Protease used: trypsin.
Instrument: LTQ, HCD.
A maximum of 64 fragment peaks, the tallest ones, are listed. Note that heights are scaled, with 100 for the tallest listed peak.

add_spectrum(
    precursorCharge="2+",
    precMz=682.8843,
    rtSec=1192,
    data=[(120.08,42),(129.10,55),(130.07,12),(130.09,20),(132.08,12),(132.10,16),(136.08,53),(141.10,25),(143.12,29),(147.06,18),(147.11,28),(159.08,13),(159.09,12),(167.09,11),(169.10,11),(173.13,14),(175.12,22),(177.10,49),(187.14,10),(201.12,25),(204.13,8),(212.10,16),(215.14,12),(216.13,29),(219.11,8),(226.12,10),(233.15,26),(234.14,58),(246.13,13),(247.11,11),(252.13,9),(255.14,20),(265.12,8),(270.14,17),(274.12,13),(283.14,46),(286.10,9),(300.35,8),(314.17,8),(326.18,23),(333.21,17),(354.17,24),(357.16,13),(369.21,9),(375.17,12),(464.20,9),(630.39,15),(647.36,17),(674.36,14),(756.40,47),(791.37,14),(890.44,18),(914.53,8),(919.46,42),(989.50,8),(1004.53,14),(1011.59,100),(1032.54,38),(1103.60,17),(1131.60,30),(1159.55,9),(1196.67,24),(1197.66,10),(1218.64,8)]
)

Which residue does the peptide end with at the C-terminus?
R (arginine).

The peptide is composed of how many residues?
Residues: 15.

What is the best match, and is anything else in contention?
APGGAPANVAIAISR 99%

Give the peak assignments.
141.10	a2
169.10	b2
175.12	y1
212.10	internal PGG
226.12	b3
255.14	a4
283.14	b4
326.18	a5
354.17	b5
630.39	y6
647.36	y14 2+
1011.59	y10
1196.67	y13

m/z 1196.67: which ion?
m/z 1196.67 is due to y13, that is, the last 13 residues (GGAPANVAIAISR), charge 1+.

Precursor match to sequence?
That is an error of -2.3 ppm, since the calculated m/z is 682.8859.